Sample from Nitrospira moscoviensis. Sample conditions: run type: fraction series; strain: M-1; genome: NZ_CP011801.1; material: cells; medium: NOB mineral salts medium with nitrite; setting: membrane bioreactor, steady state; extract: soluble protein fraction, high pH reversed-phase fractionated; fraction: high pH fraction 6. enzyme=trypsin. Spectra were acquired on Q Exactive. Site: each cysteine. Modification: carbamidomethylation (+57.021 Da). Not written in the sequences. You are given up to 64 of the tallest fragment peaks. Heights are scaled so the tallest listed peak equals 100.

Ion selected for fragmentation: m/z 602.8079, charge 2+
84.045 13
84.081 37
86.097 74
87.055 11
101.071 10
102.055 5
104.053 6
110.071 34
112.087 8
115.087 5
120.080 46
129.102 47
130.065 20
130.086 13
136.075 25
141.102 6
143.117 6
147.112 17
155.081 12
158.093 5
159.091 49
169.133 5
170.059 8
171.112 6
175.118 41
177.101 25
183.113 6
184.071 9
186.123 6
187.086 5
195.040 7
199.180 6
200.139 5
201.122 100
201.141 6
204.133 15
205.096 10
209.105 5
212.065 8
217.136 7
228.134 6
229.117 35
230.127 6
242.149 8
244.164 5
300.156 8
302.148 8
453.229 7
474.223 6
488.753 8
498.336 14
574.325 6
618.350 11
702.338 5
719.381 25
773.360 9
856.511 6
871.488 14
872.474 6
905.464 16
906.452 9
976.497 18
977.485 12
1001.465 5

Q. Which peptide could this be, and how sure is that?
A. DIAWFRPDGK
Confidence in the match: 99%

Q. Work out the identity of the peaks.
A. 201.122 a2; 86.097 Imm-L/I; 159.091 Imm-W; 129.102 y1-H2O; 120.080 Imm-F; 84.081 Imm-K-NH3; 229.117 b2; 719.381 y6; 976.497 y8; 147.112 y1; 905.464 y7; 204.133 y2; 130.086 y1-NH3; 112.087 Imm-R-NH3; 488.753 y8^2; 300.156 b3; 453.229 y7^2; 186.123 y2-H2O; 1001.465 b8

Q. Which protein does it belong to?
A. Glycogen operon protein GlgX-like protein (glgX, A0A0K2GH55), residues 603 to 612.

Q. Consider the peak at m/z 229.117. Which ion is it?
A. The signal at m/z 229.117 corresponds to b2, namely the first 2 residues (DI), charge 1+.

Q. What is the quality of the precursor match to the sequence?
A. Theory gives m/z 602.8091; the error is then -2.0 ppm.

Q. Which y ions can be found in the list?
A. y1, y2, y6, y7 and y8.